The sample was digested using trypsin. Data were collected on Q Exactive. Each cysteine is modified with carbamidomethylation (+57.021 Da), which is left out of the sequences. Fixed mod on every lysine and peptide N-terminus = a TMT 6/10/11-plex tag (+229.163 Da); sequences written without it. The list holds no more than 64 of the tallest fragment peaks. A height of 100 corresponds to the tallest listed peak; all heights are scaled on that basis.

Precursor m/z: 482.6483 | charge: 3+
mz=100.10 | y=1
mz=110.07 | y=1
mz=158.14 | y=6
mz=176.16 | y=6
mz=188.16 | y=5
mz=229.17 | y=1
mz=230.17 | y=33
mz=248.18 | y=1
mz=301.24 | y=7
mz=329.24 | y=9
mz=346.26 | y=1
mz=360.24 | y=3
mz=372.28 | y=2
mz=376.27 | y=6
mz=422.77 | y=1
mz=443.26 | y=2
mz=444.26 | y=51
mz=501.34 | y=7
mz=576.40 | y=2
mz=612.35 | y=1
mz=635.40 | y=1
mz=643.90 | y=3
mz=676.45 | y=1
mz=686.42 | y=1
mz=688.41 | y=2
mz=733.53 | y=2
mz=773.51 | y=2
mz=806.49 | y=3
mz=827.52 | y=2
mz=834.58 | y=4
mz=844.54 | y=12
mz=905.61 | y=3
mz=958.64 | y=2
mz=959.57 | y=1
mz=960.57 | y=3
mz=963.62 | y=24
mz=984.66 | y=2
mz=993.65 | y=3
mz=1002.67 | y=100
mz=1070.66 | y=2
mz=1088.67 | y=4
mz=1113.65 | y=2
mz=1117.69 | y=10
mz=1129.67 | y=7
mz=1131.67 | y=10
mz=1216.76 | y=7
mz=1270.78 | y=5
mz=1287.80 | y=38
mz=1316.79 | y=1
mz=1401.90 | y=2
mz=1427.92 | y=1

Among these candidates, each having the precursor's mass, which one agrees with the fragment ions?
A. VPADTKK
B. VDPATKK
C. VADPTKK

The peptide is VDPATKK (B). The b and y ions that match come to 7 for A, 10 for B and 7 for C.

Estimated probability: 0.99
Fragment assignments: 1002.67 y5 | 444.26 b2 | 230.17 intact tag | 1117.69 y6 | 329.24 b1 | 301.24 a1 | 376.27 y1 | 834.58 y3 | 905.61 y4 | 1070.66 b6 | 984.66 y5-H2O | 733.53 y2 | 612.35 b4